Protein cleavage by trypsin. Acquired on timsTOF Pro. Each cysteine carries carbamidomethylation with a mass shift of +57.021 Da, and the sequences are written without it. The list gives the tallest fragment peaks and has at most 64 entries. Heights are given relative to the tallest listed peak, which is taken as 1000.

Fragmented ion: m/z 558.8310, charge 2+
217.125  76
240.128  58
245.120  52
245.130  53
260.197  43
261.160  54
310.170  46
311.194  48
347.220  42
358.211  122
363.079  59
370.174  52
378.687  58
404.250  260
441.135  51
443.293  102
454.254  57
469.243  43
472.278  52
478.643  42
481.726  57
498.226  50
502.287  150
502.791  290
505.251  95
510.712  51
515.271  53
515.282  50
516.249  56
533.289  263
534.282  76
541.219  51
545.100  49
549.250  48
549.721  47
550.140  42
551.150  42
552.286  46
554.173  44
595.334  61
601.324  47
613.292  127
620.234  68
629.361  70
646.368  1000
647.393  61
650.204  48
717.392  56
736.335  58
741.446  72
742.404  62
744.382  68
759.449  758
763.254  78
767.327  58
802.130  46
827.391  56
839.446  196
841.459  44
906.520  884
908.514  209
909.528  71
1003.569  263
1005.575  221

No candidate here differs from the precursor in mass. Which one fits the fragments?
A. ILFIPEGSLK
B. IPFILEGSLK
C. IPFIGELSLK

Result: B, IPFILEGSLK. Matched ions (b and y): 5 for A, 9 for B and 7 for C.

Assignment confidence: 99%
Annotated peaks:
m/z 646.368: y(6)
m/z 906.520: y(8)
m/z 759.449: y(7)
m/z 1003.569: y(9)
m/z 533.289: y(5)
m/z 404.250: y(4)
m/z 839.446: b(8)-H2O
m/z 502.287: y(9)²⁺
m/z 358.211: b(3)
m/z 741.446: y(7)-H2O
m/z 629.361: y(6)-NH3
m/z 515.282: y(5)-H2O
m/z 260.197: y(2)
m/z 347.220: y(3)